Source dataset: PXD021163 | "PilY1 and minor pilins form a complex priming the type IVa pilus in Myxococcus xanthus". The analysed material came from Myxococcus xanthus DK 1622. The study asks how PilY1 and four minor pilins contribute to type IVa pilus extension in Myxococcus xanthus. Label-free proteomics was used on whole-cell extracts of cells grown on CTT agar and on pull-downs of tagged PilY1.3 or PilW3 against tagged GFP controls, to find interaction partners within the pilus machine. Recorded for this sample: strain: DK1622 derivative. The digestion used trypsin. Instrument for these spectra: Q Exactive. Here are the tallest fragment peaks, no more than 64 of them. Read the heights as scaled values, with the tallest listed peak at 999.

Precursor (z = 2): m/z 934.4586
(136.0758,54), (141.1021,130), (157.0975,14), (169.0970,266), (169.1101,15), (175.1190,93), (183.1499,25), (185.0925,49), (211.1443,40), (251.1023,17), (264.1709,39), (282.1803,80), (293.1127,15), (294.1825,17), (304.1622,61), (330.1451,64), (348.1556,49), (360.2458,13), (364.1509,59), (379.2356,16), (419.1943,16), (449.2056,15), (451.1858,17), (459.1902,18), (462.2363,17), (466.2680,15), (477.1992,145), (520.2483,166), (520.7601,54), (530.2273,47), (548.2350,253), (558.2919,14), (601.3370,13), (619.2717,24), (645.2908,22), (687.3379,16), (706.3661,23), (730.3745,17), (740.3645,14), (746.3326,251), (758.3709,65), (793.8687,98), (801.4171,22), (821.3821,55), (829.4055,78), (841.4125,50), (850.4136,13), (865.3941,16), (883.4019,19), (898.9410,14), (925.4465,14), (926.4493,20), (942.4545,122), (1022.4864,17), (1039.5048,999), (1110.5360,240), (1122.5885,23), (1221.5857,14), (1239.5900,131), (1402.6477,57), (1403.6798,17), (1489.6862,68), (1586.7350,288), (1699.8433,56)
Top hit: APLPSYEAPPVPESEER [confident]
Modified residues: none
Chemical formula: C83H126N20O29
Error: +1.4 ppm
Intensity explained: 92%
Bonds covered: 12 of 16
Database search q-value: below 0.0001
From protein: Uncharacterized protein (MXAN_0111, Q1DG29)
Residues: 43-59
Peaks accounted for: y9 at 1039.5048, y14 at 1586.7350, b2 at 169.0970, PSYEA internal at 548.2350, y6 at 746.3326, y10 at 1110.5360, y9(2+) at 520.2483, PSYE internal at 477.1992, y11 at 1239.5900, a2 at 141.1021, y8 at 942.4545, y14(2+) at 793.8687, y1 at 175.1190, b3 at 282.1803, b8 at 829.4055, y13 at 1489.6862, b7 at 758.3709, PSY-H2O internal at 330.1451, y2 at 304.1622, YEA internal at 364.1509, y12 at 1402.6477, y15 at 1699.8433, immonium Y at 136.0758, y15-H2O(2+) at 841.4125, PSY internal at 348.1556, PS internal at 185.0925, PL internal at 211.1443, b3-H2O at 264.1709, PL-CO internal at 183.1499, b11 at 1122.5885, PSYEAP internal at 645.2908, a8 at 801.4171, b9 at 926.4493, y9-NH3 at 1022.4864, a7 at 730.3745, SY internal at 251.1023, SYEA internal at 451.1858, PPV internal at 294.1825, b4 at 379.2356, PLPSYE internal at 687.3379, YE internal at 293.1127, b5 at 466.2680, precursor-H2O(2+) at 925.4465, b7-H2O at 740.3645, y16(2+) at 898.9410, y11-H2O at 1221.5857, PLPSY internal at 558.2919, PS-CO internal at 157.0975, y15(2+) at 850.4136